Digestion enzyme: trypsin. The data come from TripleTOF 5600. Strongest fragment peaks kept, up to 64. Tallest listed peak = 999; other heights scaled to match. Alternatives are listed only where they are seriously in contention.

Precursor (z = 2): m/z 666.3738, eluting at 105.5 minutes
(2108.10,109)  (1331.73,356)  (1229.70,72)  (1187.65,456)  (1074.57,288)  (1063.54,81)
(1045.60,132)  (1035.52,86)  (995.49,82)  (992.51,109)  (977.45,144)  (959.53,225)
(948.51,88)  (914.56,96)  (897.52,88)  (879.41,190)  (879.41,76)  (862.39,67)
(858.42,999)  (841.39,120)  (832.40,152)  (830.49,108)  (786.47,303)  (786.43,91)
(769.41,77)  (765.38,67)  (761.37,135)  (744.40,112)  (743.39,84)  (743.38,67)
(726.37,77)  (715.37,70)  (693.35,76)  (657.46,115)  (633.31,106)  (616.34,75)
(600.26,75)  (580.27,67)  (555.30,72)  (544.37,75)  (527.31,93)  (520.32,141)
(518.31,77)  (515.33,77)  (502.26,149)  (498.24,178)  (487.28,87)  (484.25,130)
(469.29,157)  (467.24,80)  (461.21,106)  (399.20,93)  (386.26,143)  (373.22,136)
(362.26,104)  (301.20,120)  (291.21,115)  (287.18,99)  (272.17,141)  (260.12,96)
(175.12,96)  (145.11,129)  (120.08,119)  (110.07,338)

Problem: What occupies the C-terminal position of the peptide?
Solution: Arginine, R.

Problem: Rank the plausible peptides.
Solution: [iTRAQ4plex]-LDEMQAVILR, 99%

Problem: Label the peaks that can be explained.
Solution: 145.11 intact tag, 175.12 y1, 373.22 b2, 484.25 b3-H2O, 502.26 b3, 633.31 b4, 761.37 b5, 830.49 y7, 832.40 b6, 959.53 y8, 1074.57 y9

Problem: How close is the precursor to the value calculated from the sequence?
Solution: We calculate m/z 666.3773, so the error is -5.3 ppm.

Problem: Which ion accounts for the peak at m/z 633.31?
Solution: The ion b4 gives the peak at m/z 633.31; it corresponds to the first 4 residues (LDEM), charge 1+.

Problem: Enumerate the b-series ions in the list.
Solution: b2, b3, b4, b5 and b6.

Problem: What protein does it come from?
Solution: UDP-N-acetyl-3-dehydro-alpha-D-glucosamine 3-aminotranferase (gnnB, B7JA35), residues 235 to 244.